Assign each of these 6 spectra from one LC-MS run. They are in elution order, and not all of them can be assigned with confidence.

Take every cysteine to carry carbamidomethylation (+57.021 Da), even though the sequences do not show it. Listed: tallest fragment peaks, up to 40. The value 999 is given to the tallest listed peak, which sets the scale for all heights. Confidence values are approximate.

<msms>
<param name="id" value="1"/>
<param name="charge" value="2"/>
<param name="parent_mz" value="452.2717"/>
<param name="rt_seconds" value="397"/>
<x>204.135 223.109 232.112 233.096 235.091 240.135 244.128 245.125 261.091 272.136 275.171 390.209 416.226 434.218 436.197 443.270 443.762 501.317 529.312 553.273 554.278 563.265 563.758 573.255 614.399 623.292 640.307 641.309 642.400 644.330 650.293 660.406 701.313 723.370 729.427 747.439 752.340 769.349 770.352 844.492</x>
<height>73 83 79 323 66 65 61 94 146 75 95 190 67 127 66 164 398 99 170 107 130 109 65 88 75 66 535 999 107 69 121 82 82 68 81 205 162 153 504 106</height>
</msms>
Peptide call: RSATILSR
Confidence: 0.95
Marked peaks:
y6 660.406
y7 747.439
b4 416.226
b5 529.312
b6 642.400
b7 729.427
y2-NH3 245.125
a5 501.317
a6 614.399
parent-H2O(2+) 443.270
parent-NH3(2+) 443.762

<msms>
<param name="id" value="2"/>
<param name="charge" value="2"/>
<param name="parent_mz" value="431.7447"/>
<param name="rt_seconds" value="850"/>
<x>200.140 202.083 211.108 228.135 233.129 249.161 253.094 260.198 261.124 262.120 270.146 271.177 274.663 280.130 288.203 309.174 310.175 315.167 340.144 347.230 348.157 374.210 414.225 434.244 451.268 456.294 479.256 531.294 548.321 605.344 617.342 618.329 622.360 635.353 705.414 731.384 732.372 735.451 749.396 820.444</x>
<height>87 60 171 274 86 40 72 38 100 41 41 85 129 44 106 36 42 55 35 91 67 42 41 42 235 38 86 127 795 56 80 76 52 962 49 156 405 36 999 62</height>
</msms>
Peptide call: INSPYIR
Confidence: 0.95
Marked peaks:
y2 288.203
y3 451.268
y4 548.321
y4(2+) 274.663
y5 635.353
y6 749.396
b2 228.135
b3 315.167
y2-NH3 271.177
y3-NH3 434.244
y4-NH3 531.294
y5-H2O 617.342
y5-NH3 618.329
y5-H2O(2+) 309.174
y6-H2O 731.384
y6-NH3 732.372
b2-NH3 211.108
a2 200.140
internal NS 202.083
internal PY-CO 233.129
internal PY 261.124
internal SPY 348.157
internal PYI 374.210

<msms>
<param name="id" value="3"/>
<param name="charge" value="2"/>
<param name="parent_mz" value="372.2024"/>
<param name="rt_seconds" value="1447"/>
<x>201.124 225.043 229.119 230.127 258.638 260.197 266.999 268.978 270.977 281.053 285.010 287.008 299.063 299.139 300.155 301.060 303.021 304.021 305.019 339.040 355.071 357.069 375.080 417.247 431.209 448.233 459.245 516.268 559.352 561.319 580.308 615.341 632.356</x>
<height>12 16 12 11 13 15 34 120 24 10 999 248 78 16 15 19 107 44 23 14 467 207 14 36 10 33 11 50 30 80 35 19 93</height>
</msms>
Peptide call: no reliable match

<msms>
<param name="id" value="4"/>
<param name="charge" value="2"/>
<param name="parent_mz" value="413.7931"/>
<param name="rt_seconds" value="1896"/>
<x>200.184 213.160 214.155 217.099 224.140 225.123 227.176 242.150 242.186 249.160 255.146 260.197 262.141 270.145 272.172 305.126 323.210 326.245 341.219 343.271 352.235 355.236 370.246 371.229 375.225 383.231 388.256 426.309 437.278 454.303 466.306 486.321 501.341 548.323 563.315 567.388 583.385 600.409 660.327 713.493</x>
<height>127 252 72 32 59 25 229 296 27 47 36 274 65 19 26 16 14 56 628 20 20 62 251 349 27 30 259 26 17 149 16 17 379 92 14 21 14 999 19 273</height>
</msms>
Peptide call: IIVIQLK
Confidence: 0.85
Marked peaks:
y2 260.197
y3 388.256
y4 501.341
y5 600.409
y6 713.493
b2 227.176
b3 326.245
b5 567.388
y2-H2O 242.186
y3-H2O 370.246
y3-NH3 371.229
y5-NH3 583.385
internal IV 213.160
internal IQ-CO 214.155
internal IQ 242.150
internal VIQ 341.219
internal IQL 355.236
internal IVIQ 454.303

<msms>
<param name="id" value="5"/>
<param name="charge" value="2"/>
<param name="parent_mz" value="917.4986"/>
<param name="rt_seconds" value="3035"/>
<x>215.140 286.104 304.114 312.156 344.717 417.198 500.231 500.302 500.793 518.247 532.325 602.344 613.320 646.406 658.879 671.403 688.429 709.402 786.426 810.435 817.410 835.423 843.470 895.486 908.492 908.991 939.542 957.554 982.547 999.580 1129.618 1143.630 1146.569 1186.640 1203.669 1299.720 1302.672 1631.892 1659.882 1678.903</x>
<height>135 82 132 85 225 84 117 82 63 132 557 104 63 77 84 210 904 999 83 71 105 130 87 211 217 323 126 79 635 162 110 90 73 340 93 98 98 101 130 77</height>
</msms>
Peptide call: none found

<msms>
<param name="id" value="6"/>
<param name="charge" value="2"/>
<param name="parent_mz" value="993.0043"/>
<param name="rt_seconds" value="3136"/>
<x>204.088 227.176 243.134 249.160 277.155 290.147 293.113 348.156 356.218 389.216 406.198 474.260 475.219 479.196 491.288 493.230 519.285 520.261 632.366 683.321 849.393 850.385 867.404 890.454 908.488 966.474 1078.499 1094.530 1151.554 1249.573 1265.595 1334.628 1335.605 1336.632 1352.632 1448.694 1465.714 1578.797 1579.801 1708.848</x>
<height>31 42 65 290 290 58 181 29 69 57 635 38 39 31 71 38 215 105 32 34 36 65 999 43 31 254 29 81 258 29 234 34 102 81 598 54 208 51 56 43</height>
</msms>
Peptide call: no peptide assigned
Some peaks fit a peptide that may have been co-isolated: IYELLSNGQVPSYMVDR/2 at m/z 992.50, with b2 277.155, y2 290.147, y3 389.216, b3 406.198, b4 519.285, b5 632.366, y5 683.321, y7 867.404, y8 966.474, y9 1094.530, y10 1151.554, y11 1265.595, y12 1352.632, y13 1465.714, y14 1578.797

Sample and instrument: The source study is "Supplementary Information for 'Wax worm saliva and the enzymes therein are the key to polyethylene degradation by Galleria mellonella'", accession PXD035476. Taxonomy: Galleria mellonella. The study asks whether wax worm (Galleria mellonella larva) saliva and its enzymes oxidize and depolymerize polyethylene. Saliva proteins were profiled by shotgun proteomics, and fractions from size exclusion and ion exchange chromatography were analysed to narrow down candidate oxidases. Recorded for this sample: material: saliva; time: larva; medium: beeswax. For digestion, trypsin was used. Acquisition instrument: Q Exactive HF.